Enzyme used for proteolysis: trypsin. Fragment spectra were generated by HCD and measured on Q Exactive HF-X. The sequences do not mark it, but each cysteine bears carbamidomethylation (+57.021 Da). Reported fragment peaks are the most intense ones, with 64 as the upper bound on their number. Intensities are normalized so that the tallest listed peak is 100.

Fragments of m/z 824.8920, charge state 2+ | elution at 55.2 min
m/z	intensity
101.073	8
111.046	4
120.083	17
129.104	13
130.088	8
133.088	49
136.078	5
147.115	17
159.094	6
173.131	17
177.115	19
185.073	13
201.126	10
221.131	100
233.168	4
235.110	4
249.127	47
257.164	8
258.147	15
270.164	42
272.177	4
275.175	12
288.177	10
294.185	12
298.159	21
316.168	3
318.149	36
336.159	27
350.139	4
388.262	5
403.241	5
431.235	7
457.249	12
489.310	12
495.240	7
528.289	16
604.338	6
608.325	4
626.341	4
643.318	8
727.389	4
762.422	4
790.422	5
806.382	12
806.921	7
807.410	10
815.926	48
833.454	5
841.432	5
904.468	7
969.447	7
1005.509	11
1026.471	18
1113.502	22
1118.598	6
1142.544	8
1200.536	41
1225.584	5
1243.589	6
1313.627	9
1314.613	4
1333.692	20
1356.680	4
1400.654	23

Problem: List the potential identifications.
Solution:
1. TFSLSSGYYDAYFK	99%

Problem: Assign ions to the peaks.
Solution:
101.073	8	unknown
111.046	4	unknown
120.083	17	immonium F
129.104	13	y1-H2O+
130.088	8	y1-NH3+
133.088	49	unknown
136.078	5	immonium Y
147.115	17	y1+
159.094	6	unknown
173.131	17	int. SL-CO
177.115	19	unknown
185.073	13	unknown
201.126	10	int. SL
221.131	100	a2+
233.168	4	unknown
235.110	4	int. FS
249.127	47	b2+
257.164	8	unknown
258.147	15	unknown
270.164	42	unknown
272.177	4	unknown
275.175	12	unknown
288.177	10	unknown
294.185	12	y2+
298.159	21	unknown
316.168	3	unknown
318.149	36	b3-H2O+
336.159	27	b3+
350.139	4	int. YDA
388.262	5	unknown
403.241	5	unknown
431.235	7	b4-H2O+
457.249	12	y3+
489.310	12	unknown
495.240	7	unknown
528.289	16	y4+
604.338	6	unknown
608.325	4	unknown
626.341	4	unknown
643.318	8	y5+
727.389	4	unknown
762.422	4	unknown
790.422	5	unknown
806.382	12	y6+
806.921	7	unknown
807.410	10	unknown
815.926	48	unknown
833.454	5	unknown
841.432	5	unknown
904.468	7	unknown
969.447	7	y7+
1005.509	11	unknown
1026.471	18	y8+
1113.502	22	y9+
1118.598	6	unknown
1142.544	8	unknown
1200.536	41	y10+
1225.584	5	unknown
1243.589	6	unknown
1313.627	9	y11+
1314.613	4	unknown
1333.692	20	unknown
1356.680	4	unknown
1400.654	23	y12+

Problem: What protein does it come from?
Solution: Glutamyl-tRNA(Gln) amidotransferase subunit A (gatA, A0A5F0MIG2, Carnobacterium divergens), residues 361 to 374 (other genes whose proteins hold it: 1).

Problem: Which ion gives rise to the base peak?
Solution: Assignment for m/z 221.131: a2+, i.e. the first 2 residues (TF), charge 1+, minus CO.

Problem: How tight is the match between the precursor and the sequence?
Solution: The calculated value is m/z 824.8801, and the resulting error is +14.4 ppm.

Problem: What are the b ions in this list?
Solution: b2 and b3.